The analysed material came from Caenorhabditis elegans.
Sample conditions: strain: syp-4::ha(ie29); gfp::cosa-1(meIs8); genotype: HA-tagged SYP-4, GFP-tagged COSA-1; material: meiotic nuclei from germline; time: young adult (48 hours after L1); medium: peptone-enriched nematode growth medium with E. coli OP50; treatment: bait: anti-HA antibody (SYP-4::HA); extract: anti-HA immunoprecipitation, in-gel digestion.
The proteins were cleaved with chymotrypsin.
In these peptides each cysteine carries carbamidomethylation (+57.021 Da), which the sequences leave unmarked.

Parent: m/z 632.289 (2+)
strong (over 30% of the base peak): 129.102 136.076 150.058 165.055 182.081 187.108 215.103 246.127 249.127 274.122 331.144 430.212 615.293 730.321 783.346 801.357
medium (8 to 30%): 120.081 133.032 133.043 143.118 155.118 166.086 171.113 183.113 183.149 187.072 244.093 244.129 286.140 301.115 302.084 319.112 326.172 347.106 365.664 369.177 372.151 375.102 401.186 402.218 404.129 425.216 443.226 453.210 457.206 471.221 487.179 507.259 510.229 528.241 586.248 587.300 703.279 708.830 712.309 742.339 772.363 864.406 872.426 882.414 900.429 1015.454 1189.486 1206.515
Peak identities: y1 (150.058); y2 (249.127); b2 (274.122); b3 (331.144); b4 (430.212); b7 (615.293); b8 (730.321); b9 (801.357); b10 (900.429); b11 (1015.454); b8-H2O (712.309); b9-H2O (783.346); b10-H2O (882.414); a1 (133.043); a2 (246.127); a4 (402.218); a7 (587.300); a10 (872.426); IG-CO internal (143.118); IG internal (171.113); AD internal (187.072); VD-CO internal (187.108); VD internal (215.103); GAD internal (244.093); DAV internal (286.140); GGAD internal (301.115)
Peptide call: CIGVGGADAVDVM
P(correct): 0.99
Modified residues: only the fixed ones
Chemical formula: C51H86N14O19S2
Calculated monoisotopic mass: 1262.5635 Da
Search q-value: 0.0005
Organism: Caenorhabditis elegans
Stretches of unproven order: C1-I2, G5-A7